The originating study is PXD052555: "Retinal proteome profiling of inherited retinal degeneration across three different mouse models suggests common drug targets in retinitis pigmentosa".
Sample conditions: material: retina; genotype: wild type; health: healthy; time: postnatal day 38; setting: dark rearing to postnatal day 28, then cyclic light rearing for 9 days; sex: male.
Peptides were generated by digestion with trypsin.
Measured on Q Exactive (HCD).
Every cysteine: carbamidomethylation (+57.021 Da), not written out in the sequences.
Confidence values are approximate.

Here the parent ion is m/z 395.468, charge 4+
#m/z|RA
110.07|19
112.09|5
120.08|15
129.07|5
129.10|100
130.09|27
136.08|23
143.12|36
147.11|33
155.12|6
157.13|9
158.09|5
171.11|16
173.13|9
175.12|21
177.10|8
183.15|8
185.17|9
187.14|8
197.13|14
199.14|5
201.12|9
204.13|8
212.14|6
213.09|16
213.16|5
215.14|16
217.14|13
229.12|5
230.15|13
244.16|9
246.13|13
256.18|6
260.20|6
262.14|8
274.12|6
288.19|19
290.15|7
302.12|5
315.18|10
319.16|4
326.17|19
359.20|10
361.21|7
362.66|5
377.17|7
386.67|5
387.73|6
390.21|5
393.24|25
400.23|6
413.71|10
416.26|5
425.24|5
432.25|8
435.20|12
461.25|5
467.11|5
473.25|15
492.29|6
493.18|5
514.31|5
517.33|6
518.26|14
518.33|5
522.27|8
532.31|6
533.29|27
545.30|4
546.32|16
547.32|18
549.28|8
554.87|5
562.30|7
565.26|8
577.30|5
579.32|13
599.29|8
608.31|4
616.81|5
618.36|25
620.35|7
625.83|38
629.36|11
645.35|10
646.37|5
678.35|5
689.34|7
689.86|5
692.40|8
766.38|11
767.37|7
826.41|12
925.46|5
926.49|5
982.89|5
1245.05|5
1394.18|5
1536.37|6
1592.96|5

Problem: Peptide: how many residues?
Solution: 14 residues long.

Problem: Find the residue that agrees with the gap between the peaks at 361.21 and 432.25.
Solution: They sit 71.04 apart, and that matches alanine (A) (residue mass 71.04).

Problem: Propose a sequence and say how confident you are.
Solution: VTKPDLVHQEAVDK, probability 0.99

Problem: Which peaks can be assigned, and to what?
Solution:
- y1, 147.11
- y2, 262.14
- y3, 361.21
- y4, 432.25
- y6, 689.34
- y7, 826.41
- y7²⁺, 413.71
- y8, 925.46
- y10²⁺, 577.30
- y11²⁺, 625.83
- y12²⁺, 689.86
- b2, 201.12
- y1-H2O, 129.10
- y1-NH3, 130.09
- y11-H2O²⁺, 616.81
- a2, 173.13
- imm H, 110.07

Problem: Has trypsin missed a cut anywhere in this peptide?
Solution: No site was missed.

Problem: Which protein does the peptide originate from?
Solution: Microtubule-associated protein 2 (Map2, P20357), residues 1120 to 1133.

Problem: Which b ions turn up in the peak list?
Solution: b2.